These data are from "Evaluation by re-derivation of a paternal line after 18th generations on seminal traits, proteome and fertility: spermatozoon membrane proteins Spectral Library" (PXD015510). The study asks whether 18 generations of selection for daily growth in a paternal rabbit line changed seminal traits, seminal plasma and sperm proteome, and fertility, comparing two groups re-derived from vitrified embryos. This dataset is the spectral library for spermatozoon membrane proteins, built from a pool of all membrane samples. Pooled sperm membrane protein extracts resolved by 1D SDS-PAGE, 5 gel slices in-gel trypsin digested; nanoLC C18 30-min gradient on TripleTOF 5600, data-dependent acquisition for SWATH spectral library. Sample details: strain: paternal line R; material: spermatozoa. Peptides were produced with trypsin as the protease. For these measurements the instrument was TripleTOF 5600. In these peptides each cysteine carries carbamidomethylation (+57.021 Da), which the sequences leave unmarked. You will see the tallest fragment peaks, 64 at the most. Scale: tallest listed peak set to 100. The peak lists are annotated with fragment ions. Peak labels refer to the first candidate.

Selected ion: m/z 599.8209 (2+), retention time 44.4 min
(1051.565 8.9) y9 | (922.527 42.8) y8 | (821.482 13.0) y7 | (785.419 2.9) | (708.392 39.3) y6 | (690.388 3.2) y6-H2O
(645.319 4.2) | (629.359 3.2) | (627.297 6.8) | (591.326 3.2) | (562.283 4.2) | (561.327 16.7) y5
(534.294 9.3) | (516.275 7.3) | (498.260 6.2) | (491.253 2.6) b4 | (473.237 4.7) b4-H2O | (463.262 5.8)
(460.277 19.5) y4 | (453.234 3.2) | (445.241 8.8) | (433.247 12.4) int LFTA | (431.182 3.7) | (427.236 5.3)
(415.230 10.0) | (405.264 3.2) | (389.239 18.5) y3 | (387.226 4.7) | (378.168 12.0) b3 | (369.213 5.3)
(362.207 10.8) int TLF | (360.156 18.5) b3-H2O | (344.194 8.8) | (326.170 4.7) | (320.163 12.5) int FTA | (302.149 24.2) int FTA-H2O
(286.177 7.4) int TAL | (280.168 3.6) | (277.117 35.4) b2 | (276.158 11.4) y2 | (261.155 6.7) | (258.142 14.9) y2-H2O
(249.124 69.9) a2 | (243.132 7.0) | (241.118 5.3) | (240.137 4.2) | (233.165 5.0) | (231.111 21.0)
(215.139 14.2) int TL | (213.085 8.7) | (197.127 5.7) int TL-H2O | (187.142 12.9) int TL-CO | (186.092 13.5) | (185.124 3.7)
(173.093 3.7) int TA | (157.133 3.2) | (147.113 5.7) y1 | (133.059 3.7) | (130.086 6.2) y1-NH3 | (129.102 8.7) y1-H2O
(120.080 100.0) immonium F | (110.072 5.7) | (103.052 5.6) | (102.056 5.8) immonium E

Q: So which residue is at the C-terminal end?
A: Lysine, symbol K.

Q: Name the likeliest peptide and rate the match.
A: FETLFTALEK (0.99)